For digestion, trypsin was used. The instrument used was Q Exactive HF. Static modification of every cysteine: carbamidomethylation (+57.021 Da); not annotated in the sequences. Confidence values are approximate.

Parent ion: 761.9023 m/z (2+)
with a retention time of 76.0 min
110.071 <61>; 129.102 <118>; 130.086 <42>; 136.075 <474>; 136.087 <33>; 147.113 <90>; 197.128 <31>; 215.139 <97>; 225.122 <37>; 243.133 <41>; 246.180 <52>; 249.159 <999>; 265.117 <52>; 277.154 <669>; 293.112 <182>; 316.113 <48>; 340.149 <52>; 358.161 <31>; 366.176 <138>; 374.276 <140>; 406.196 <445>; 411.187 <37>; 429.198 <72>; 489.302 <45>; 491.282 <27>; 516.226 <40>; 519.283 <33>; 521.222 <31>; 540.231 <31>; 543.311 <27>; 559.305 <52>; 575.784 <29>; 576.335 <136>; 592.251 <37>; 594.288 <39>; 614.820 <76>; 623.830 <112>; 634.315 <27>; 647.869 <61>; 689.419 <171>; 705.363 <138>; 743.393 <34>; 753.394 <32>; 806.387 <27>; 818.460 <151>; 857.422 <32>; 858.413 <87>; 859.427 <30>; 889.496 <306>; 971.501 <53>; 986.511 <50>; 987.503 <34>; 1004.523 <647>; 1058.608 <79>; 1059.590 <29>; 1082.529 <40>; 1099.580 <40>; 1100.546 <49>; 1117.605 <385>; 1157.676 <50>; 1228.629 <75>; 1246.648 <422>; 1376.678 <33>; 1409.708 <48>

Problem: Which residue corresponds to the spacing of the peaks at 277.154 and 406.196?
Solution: With a residue mass of 129.043, glutamate (E) matches the gap of 129.042.

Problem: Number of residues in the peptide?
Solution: 13 residues.

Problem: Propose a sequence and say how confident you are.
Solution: LYEIDAELSDKVK, 0.99

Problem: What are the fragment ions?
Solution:
129.10  y1-H2O
130.09  y1-NH3
136.08  immonium Y
147.11  y1
215.14  internal EI-CO
225.12  internal EI-H2O
243.13  internal EI
246.18  y2
249.16  a2
265.12  internal YE-CO
277.15  b2
293.11  internal YE
316.11  internal DAE
340.15  internal EID-H2O
358.16  internal EID
374.28  y3
406.20  b3
429.20  internal EIDA
489.30  y4
491.28  a4
519.28  b4
521.22  internal YEID
559.31  y10++
576.34  y5
614.82  y11-H2O++
623.83  y11++
689.42  y6
705.36  y12++
753.39  precursor-NH3++
818.46  y7
889.50  y8
986.51  y9-H2O
987.50  y9-NH3
1004.52  y9
1117.61  y10
1228.63  y11-H2O
1246.65  y11
1376.68  b12
1409.71  y12

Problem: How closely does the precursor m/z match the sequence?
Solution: Error -1.7 ppm vs. calculated m/z 761.9036.

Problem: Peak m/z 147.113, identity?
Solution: m/z 147.113 is identified as y1, representing the last residue (K), charge 1+.